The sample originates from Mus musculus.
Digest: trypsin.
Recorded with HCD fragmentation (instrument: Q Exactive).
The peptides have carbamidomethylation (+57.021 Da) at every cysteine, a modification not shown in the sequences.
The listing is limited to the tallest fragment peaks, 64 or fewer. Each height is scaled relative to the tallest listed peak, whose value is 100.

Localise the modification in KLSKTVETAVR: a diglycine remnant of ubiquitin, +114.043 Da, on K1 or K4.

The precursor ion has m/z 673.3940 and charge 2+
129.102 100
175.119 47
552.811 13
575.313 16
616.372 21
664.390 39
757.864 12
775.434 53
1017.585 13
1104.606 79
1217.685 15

Answer: K4 (KLSK[+114.0429]TVETAVR). On the basis of y9++ at 552.811, y9 at 1104.606 and y10 at 1217.685, the site that fits is K4, not K1.

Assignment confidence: 0.99
Ion assignments:
* 175.12 = y1
* 575.31 = y5
* 775.43 = y7
* 1017.59 = y8
* 1104.61 = y9
* 552.81 = y9++
* 1217.69 = y10
* 664.39 = p-H2O++